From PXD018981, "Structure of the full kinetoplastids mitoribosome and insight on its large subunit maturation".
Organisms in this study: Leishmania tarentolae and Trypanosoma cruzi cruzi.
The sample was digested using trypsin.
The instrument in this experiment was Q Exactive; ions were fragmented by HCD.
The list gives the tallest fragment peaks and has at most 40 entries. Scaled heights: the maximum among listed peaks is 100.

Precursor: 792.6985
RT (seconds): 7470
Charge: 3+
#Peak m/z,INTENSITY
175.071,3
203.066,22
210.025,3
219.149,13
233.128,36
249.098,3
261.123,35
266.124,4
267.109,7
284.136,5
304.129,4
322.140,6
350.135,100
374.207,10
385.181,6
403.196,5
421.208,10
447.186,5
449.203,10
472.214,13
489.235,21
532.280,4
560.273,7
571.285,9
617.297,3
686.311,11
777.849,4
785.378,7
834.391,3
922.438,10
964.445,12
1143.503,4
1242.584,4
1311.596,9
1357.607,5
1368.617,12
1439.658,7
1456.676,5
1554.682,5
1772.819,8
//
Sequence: SDFVPYLDAGPYEHVDVSTQH
Est. probability: 0.99
Next best: none found
PTMs: none | Chemical formula: C107H150N26O36 | Theoretical neutral mass: 2375.0706 Da | Precursor error: +1.3 ppm | Cleavages seen: 15 of 20 | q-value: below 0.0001 | Organism: Leishmania tarentolae | Precursor neutral mass: 2375.074 Da | Order taken from the database: S1-D2, P5-Y6, P11-E13, Q20-H21
Peak identities:
mz,ion
175.071,a2
203.066,b2
233.128,int. PY-CO
261.123,int. PY
266.124,y2-H2O
267.109,y2-NH3
284.136,y2
322.140,a3
350.135,b3
374.207,int. PYL
385.181,y3
421.208,a4
447.186,int. GPYE
449.203,b4
472.214,y4
489.235,int. PYLD
560.273,int. PYLDA
571.285,y5
617.297,int. PYLDAG
686.311,y6
777.849,y14++
785.378,y7
834.391,y15++
922.438,y8
964.445,y17++
1311.596,y11
1368.617,y12
1439.658,y13
1554.682,y14